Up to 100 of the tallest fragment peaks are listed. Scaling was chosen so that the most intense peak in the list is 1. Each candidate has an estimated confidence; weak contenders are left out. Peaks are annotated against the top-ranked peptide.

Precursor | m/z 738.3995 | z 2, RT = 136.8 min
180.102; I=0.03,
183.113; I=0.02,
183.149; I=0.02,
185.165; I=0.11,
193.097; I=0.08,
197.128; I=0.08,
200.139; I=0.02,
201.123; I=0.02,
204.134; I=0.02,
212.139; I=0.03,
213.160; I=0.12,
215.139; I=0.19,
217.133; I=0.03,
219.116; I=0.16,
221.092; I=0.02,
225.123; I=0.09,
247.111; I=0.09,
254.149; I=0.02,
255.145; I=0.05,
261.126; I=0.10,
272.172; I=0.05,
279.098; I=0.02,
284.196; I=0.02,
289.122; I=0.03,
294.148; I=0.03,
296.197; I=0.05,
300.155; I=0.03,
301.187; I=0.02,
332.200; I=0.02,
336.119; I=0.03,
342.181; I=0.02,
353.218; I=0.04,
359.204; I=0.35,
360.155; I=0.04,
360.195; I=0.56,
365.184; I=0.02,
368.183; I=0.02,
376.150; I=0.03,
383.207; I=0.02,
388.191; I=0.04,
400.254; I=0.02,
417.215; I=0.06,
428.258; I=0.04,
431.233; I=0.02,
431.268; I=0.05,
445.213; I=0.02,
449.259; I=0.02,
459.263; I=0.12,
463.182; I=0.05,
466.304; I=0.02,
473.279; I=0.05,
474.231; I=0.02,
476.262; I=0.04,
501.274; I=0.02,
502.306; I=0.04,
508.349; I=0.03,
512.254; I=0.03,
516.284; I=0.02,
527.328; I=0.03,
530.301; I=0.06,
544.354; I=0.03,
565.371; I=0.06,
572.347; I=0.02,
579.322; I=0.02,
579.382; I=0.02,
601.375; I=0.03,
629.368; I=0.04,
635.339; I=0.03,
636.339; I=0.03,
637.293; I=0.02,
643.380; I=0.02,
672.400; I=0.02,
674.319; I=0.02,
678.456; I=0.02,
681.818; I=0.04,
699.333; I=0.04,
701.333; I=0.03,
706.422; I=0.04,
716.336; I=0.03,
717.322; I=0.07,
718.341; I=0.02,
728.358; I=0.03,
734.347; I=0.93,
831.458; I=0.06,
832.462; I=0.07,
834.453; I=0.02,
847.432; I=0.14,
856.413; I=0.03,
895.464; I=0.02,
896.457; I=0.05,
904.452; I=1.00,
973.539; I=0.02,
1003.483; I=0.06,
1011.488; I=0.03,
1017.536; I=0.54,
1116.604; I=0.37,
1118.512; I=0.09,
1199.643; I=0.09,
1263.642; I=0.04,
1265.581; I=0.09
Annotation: 272.172 = y2, 359.204 = y3, 474.231 = y4, 637.293 = y5, 734.347 = y6, 847.432 = y7, 904.452 = y8, 1017.536 = y9, 1116.604 = y10, 1263.642 = y11, 213.160 = b2, 360.195 = b3, 459.263 = b4, 572.347 = b5, 629.368 = b6, 255.145 = y2-NH3, 716.336 = y6-H2O, 717.322 = y6-NH3, 1199.643 = y11-CH4SO, 296.197 = b3-CH4SO, 342.181 = b3-H2O, 508.349 = b5-CH4SO, 565.371 = b6-CH4SO, 678.456 = b7-CH4SO, 185.165 = a2, 332.200 = a3, 431.268 = a4, 544.354 = a5, 601.375 = a6, 219.116 = internal M[+15.9949]V-CO, 247.111 = internal M[+15.9949]V, 261.126 = internal LM[+15.9949], 279.098 = internal YD, 284.196 = internal LGI, 376.150 = internal PYD, 417.215 = internal M[+15.9949]VLG, 463.182 = internal PYDS, 473.279 = internal LM[+15.9949]VL
ID: VLM[+15.9949]VLGIPYDSPR
Confidence: 99%
Modifications: oxidation on M3
Explained intensity: 71%
Order not shown by the fragments: V1-L2, P12-R13

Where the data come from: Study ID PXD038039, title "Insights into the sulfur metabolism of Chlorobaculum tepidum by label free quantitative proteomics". Species of origin: Chlorobaculum tepidum TLS. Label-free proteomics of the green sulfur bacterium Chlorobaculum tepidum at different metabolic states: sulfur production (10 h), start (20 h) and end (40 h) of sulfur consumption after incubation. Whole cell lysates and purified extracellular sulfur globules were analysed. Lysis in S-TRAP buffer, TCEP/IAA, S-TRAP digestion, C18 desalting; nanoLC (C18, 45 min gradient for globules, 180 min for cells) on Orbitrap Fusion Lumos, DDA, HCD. The digestion used trypsin. The fragments were produced by HCD.